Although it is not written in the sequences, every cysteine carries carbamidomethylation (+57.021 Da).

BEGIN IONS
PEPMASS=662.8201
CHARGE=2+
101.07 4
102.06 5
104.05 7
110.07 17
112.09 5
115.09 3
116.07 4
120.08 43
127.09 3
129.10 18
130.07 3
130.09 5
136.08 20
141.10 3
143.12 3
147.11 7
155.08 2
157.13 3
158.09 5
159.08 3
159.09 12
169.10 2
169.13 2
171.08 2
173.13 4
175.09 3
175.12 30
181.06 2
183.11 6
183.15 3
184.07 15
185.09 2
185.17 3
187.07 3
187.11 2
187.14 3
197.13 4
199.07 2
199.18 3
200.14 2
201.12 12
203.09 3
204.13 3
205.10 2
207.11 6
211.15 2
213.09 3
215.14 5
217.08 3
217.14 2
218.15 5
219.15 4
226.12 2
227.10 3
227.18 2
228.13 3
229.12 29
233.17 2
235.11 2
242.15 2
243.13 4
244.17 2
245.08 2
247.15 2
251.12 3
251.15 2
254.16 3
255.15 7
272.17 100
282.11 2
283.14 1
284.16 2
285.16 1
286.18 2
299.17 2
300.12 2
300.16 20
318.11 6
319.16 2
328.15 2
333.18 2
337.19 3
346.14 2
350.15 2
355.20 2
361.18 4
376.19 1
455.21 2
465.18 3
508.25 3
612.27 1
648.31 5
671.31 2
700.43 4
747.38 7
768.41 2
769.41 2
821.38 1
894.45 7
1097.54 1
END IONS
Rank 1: IDAMFVFNDPR - near certain, 99%
Molecular formula: C60H89N15O17S
Calculated mass: 1323.6282 Da
Intensity explained: 54%
Backbone bonds with an ion: 7 of 10
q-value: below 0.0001
Protein match: HAD superfamily hydrolase (NCU03173, Q7SEV9)
Location: 245-255
Taxon: Neurospora crassa
Neutral mass: 1323.626 Da
Order taken from the database: I1-D2, F7-D9
Fragment matches: [(104.05, "immonium M"), (112.09, "immonium R-NH3"), (120.08, "immonium F"), (158.09, "y1-NH3"), (159.08, "int(DA-CO)"), (175.09, "int(AM-CO)"), (175.12, "y1"), (185.09, "int(DP-CO)"), (187.07, "int(DA)"), (201.12, "a2"), (203.09, "int(AM)"), (213.09, "int(DP)"), (219.15, "int(FV-CO)"), (229.12, "b2"), (247.15, "int(FV)"), (255.15, "y2-NH3"), (272.17, "y2"), (300.16, "b3"), (318.11, "int(DAM)"), (350.15, "int(AMF)"), (361.18, "int(VFN)"), (465.18, "int(DAMF)"), (648.31, "y5"), (747.38, "y6"), (894.45, "y7")]

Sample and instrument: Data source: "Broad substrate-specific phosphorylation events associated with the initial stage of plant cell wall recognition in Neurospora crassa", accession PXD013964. The sample derives from Neurospora crassa. Digestion protease: trypsin. Note that the instrument was Q Exactive.